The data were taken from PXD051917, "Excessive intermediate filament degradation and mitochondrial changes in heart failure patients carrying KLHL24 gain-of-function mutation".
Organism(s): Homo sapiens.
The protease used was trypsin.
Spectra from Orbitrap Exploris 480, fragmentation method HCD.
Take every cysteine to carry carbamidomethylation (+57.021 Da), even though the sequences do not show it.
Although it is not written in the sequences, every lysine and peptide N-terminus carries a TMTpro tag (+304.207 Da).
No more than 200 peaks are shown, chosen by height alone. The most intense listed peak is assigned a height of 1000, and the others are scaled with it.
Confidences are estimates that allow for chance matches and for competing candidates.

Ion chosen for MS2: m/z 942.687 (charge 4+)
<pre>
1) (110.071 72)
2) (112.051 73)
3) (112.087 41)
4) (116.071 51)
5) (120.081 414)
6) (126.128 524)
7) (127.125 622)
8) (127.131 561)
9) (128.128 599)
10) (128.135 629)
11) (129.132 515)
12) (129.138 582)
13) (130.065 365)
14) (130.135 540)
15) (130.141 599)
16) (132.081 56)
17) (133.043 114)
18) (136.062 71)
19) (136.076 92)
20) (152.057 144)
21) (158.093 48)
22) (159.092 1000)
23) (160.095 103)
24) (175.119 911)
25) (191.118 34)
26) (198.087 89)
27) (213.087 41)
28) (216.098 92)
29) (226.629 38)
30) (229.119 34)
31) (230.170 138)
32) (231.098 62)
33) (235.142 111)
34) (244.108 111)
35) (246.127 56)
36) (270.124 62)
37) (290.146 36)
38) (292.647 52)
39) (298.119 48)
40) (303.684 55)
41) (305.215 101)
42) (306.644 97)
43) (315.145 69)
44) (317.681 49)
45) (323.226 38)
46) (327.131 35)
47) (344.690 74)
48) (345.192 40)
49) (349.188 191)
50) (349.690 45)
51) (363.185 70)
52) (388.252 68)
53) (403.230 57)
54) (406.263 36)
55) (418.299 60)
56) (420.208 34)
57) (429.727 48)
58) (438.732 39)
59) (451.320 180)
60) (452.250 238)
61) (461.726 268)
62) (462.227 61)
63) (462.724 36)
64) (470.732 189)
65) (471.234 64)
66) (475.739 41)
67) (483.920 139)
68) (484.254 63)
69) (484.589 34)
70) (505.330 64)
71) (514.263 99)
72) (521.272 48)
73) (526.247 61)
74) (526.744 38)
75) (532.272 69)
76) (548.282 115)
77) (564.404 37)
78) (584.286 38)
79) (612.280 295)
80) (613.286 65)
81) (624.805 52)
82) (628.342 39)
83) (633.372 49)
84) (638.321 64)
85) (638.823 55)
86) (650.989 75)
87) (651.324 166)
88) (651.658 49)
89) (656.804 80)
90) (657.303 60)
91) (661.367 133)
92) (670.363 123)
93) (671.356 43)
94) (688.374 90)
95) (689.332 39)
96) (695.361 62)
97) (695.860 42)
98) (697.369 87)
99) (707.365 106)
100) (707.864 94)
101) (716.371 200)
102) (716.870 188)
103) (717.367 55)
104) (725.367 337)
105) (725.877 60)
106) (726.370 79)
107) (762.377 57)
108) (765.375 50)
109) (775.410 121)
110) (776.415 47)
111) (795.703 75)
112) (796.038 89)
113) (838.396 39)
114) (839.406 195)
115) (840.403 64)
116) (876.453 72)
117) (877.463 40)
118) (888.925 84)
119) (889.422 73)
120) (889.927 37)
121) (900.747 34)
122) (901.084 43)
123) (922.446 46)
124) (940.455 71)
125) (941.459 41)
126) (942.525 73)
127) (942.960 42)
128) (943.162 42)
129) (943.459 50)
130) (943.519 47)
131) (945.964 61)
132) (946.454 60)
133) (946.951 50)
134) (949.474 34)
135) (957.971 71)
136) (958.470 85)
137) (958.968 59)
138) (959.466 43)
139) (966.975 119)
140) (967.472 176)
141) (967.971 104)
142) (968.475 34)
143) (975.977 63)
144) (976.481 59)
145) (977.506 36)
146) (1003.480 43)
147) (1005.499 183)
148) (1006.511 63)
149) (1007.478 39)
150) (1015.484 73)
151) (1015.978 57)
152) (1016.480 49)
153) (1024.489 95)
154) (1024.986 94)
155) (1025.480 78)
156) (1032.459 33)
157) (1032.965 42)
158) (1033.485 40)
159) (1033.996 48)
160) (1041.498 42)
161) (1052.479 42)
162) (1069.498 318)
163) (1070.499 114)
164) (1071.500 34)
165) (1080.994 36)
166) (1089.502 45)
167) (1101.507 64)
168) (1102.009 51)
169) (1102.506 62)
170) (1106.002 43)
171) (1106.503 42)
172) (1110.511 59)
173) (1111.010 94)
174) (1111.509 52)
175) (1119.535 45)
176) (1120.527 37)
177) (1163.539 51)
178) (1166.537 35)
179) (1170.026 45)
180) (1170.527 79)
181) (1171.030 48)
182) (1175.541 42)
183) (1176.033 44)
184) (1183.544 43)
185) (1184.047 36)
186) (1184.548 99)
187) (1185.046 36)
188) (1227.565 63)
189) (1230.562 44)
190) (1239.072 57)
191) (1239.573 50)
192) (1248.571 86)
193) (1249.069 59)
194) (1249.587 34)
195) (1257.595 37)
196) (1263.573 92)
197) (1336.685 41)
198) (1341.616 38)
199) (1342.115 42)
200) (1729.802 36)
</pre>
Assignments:
y1 +R 175.119
y2 +D 290.146
y3 +I 403.230
y4 +E 532.272
y5 +R 688.374
y5++ 344.690
y7++ +FD 475.739
y11+++ 483.920
y16++ 975.977
y16+++ 650.989
y17++ +D 1033.485
y17+++ 689.332
y20+++ +FGD 795.703
y22+++ +GA 838.396
b1 +M(ox) 452.250
b2 +C 612.280
b3 +I 725.367
b4 +N 839.406
b5 +T 940.455
b6 +E 1069.498
y1-NH3 158.093
y4-H2O 514.263
y5-H2O 670.363
y9-NH3 1163.539
y11-H2O++ 716.371
y16-H2O++ 966.975
y16-NH3++ 967.472
y17-H2O++ 1024.489
y19-H2O++ 1110.511
y19-NH3++ 1111.010
y20-NH3++ 1184.548
y22-NH3++ 1248.571
y23-NH3++ 1341.616
b2-CH4SO 548.282
b3-CH4SO 661.367
b4-CH4SO 775.410
b5-CH4SO 876.453
b5-H2O 922.446
b6-CH4SO 1005.499
b6-NH3 1052.479
a2 584.286
a3 697.369
a6 1041.498
internal NT-H2O 198.087
internal TE-H2O 213.087
internal NT 216.098
internal DI 229.119
internal TE 231.098
internal WG 244.108
internal WGA 315.145
imm R-NH3 112.087
imm F 120.081
imm C(cam) 133.043
imm W 159.092
intact tag 305.215
tag reporter 126.128
tag reporter 127.125
tag reporter 127.131
tag reporter 128.128
tag reporter 128.135
tag reporter 129.132
tag reporter 129.138
tag reporter 130.135
tag reporter 130.141
imm W isotope 160.095
y5++ isotope 345.192
y11+++ isotope 484.254
y11+++ 2nd isotope 484.589
b2 isotope 613.286
y16+++ isotope 651.324
y16+++ 2nd isotope 651.658
y11-H2O++ isotope 716.870
y11-H2O++ 2nd isotope 717.367
b3 isotope 726.370
b4-CH4SO isotope 776.415
y20+++ isotope 796.038
b4 isotope 840.403
b5-CH4SO isotope 877.463
b5 isotope 941.459
y16-NH3++ isotope 967.971
y16-NH3++ 2nd isotope 968.475
y16++ isotope 976.481
b6-CH4SO isotope 1006.511
y17-H2O++ isotope 1024.986
y17-H2O++ 2nd isotope 1025.480
b6 isotope 1070.499
b6 2nd isotope 1071.500
y19-NH3++ isotope 1111.509
y20-NH3++ isotope 1185.046
y22-NH3++ isotope 1249.069
y23-NH3++ isotope 1342.115
Sequence: M(ox)CINTEWGAFGDDGSLEDIRTEFDREIDR
Probability: 0.99
Other possibilities: none
Chemical formula: C153[13C]7H244N42[15N]2O57S2; Cleavages seen: 17 of 28; From protein: Hexokinase-1 (HK1, P19367); Protein positions: 255-283; Organism: Homo sapiens